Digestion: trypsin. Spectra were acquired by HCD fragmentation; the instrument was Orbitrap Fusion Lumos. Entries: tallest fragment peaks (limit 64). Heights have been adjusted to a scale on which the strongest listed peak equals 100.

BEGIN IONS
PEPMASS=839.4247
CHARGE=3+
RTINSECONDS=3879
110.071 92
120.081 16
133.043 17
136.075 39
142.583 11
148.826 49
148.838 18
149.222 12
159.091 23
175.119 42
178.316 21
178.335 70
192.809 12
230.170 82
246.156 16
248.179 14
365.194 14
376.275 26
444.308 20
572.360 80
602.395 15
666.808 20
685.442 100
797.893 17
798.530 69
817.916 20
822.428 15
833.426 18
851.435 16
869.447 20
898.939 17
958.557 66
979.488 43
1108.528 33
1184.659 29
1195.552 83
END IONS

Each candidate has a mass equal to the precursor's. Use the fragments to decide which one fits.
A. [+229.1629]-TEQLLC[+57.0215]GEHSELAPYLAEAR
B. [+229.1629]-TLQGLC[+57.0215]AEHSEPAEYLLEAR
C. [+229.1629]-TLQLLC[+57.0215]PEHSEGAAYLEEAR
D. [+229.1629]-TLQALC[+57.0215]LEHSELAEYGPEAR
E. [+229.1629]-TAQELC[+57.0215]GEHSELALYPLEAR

[+229.1629]-TLQLLC[+57.0215]PEHSEGAAYLEEAR, option C.

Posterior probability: 0.99
Ion assignments: 175.119 [y1] | 246.156 [y2] | 851.435 [y7] | 979.488 [y9] | 1108.528 [y10] | 1195.552 [y11] | 666.808 [y12 2+] | 444.308 [b2] | 572.360 [b3] | 685.442 [b4] | 798.530 [b5] | 958.557 [b6] | 1184.659 [b8] | 797.893 [b12 2+] | 833.426 [b13 2+] | 110.071 [immonium H] | 133.043 [immonium C(cam)] | 136.075 [immonium Y] | 230.170 [tag ion]